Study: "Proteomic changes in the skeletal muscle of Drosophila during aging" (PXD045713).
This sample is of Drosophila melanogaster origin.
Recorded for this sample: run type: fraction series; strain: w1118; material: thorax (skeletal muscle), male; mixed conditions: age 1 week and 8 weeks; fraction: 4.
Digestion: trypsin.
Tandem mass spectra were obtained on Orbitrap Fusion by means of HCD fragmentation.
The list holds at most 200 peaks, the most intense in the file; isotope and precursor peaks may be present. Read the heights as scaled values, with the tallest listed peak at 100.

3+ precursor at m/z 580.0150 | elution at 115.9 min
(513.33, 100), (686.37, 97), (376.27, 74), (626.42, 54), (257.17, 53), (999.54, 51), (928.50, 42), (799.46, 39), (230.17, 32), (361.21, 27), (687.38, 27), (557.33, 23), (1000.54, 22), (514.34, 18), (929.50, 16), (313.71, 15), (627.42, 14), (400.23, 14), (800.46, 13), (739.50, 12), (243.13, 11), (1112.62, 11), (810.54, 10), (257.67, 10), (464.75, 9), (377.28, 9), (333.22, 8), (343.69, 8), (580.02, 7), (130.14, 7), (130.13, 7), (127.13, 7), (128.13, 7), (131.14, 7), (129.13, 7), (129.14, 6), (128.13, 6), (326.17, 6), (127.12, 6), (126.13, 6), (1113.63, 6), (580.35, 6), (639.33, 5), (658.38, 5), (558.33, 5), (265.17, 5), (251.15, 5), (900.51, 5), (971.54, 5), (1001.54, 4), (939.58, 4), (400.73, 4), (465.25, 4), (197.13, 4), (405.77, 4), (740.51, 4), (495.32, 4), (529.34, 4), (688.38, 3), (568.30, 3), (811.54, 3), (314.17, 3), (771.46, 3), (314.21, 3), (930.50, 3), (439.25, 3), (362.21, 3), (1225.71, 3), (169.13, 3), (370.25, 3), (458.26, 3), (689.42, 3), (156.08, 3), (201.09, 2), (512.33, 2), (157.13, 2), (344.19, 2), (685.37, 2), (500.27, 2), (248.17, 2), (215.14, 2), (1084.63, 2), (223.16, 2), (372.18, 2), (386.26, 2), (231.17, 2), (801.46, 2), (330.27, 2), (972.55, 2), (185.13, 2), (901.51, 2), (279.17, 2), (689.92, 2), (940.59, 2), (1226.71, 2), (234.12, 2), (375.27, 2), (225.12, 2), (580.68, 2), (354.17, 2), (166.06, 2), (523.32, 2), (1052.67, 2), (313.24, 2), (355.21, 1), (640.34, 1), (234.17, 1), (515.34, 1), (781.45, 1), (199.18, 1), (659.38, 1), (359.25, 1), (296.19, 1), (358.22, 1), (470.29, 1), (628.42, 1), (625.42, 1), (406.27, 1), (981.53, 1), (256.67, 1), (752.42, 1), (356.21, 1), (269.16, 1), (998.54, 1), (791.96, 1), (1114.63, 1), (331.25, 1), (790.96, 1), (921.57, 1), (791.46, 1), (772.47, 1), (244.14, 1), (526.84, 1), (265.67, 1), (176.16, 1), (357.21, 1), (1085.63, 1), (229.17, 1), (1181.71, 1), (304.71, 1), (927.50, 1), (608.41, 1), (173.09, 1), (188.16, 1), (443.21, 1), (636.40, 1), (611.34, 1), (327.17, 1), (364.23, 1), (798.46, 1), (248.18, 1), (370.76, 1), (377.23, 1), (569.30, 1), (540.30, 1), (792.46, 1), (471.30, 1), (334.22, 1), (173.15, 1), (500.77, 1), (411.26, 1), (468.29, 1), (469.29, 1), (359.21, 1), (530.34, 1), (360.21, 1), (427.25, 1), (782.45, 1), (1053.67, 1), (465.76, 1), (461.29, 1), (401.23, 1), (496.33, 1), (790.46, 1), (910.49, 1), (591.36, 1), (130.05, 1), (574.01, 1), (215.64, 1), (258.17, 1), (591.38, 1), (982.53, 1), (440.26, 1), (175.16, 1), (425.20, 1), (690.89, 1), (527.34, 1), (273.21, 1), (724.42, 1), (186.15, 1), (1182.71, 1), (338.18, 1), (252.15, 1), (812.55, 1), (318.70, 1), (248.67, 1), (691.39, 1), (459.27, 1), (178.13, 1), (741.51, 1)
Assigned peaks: 126.13 [reporter], 127.12 [reporter], 127.13 [reporter], 128.13 [reporter], 128.13 [reporter], 129.13 [reporter], 129.14 [reporter], 130.13 [reporter], 130.14 [reporter], 131.14 [reporter], 157.13 [int(AI-CO)], 169.13 [int(PV-CO)], 173.09 [int(EA-CO)], 185.13 [int(AI)], 197.13 [int(PV)], 201.09 [int(EA)], 215.14 [int(EL-CO)], 223.16 [int(LH-CO)], 225.12 [int(EL-H2O)], 230.17 [whole tag], 231.17 [whole tag isotope], 243.13 [int(EL)], 244.14 [int(EL) isotope], 251.15 [int(LH)], 252.15 [int(LH) isotope], 257.17 [y2++], 257.67 [y2++ isotope], 258.17 [y2++ 2nd isotope], 313.71 [y3++], 314.17 [int(LEA)], 314.21 [y3++ isotope], 326.17 [int(PVE)], 327.17 [int(PVE) isotope], 333.22 [a1+], 334.22 [a1+ isotope], 354.17 [int(ELE-H2O)], 359.25 [y1-NH3+], 361.21 [b1+], 362.21 [b1+ isotope], 364.23 [int(ILH)], 370.25 [y4++], 370.76 [y4++ isotope], 372.18 [int(ELE)], 376.27 [y1+], 377.28 [y1+ isotope], 405.77 [y5++], 406.27 [y5++ isotope], 427.25 [int(LEAI)], 439.25 [int(PVEL)], 440.26 [int(PVEL) isotope], 443.21 [int(ELEA)], 458.26 [b2+], 459.27 [b2+ isotope], 461.29 [y6-H2O++], 470.29 [y6++], 495.32 [y2-H2O+], 496.33 [y2-H2O+ isotope], 513.33 [y2+], 514.34 [y2+ isotope], 515.34 [y2+ 2nd isotope], 526.84 [y7++], 527.34 [y7++ isotope], 529.34 [a3+], 530.34 [a3+ isotope], 557.33 [b3+], 558.33 [b3+ isotope], 568.30 [int(PVELE)], 569.30 [int(PVELE) isotope], 574.01 [p-H2O+++], 580.02 [p+++], 580.35 [p+++ isotope], 580.68 [p+++ 2nd isotope], 591.36 [y8++], 608.41 [y3-H2O+], 626.42 [y3+], 627.42 [y3+ isotope], 628.42 [y3+ 2nd isotope], 639.33 [int(PVELEA)], 640.34 [int(PVELEA) isotope], 658.38 [a4+], 659.38 [a4+ isotope], 686.37 [b4+], 687.38 [b4+ isotope], 688.38 [b4+ 2nd isotope], 689.42 [y10++], 689.92 [y10++ isotope], 739.50 [y4+], 740.51 [y4+ isotope], 741.51 [y4+ 2nd isotope], 771.46 [a5+], 772.47 [a5+ isotope], 781.45 [b5-H2O+], 782.45 [b5-H2O+ isotope], 799.46 [b5+], 800.46 [b5+ isotope], 801.46 [b5+ 2nd isotope], 810.54 [y5+], 811.54 [y5+ isotope], 812.55 [y5+ 2nd isotope], 900.51 [a6+], 901.51 [a6+ isotope], 910.49 [b6-H2O+], 921.57 [y6-H2O+], 928.50 [b6+], 929.50 [b6+ isotope], 930.50 [b6+ 2nd isotope], 939.58 [y6+], 940.59 [y6+ isotope], 971.54 [a7+], 972.55 [a7+ isotope], 981.53 [b7-H2O+], 982.53 [b7-H2O+ isotope], 999.54 [b7+], 1000.54 [b7+ isotope], 1001.54 [b7+ 2nd isotope], 1052.67 [y7+], 1053.67 [y7+ isotope], 1084.63 [a8+], 1085.63 [a8+ isotope], 1112.62 [b8+], 1113.63 [b8+ isotope], 1114.63 [b8+ 2nd isotope], 1181.71 [y8+], 1182.71 [y8+ isotope], 1225.71 [b9+], 1226.71 [b9+ isotope]
Likeliest peptide: (+229.16)-MPVELEAILHK(+229.16) (prob. 99%)
Chemical formula: C74[13C]8H138N16[15N]2O20S; Precursor error: -1.9 ppm; Intensity explained: 90%; Backbone bonds with an ion: 10 of 10; Observed mass: 1737.023 Da; Order not fixed by the main ion series: none